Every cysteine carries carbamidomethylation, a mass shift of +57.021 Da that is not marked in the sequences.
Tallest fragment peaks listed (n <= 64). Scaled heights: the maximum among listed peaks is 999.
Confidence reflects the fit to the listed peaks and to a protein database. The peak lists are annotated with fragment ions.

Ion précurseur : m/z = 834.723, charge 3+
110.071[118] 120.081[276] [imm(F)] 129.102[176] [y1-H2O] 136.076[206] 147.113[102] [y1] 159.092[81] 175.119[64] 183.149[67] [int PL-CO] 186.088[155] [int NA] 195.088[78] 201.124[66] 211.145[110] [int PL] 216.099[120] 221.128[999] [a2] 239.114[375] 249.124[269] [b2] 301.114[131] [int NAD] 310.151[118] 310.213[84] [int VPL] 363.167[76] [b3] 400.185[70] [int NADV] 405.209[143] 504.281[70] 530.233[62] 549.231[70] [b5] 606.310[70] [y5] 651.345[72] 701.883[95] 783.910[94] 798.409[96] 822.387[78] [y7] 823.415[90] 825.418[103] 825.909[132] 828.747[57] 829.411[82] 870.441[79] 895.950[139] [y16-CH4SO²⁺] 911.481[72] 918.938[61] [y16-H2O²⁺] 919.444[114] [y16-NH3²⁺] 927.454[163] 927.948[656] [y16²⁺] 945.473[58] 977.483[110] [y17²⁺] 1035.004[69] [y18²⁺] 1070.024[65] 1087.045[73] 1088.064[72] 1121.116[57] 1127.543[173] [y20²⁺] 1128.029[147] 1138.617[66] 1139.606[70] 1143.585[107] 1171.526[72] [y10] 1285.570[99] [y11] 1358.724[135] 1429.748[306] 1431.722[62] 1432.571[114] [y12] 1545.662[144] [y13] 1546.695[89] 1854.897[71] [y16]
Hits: {"TFNADVPLVLM[Oxidation]NSFN[Deamidated]TDDDTKK": 0.75, "TFNADVPLVLM[Oxidation]N[Deamidated]SFNTDDDTKK": 0.10}

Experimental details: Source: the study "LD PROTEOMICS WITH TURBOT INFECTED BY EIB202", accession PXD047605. Sample from Scophthalmus maximus. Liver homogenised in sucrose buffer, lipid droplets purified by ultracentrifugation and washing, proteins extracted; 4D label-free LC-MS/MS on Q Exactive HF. Sample conditions: material: liver lipid droplets; time: 48 hours post-injection; treatment: PBS injection (control). Proteins were proteolysed with trypsin. Fragmentation: HCD; instrument: Q Exactive HF.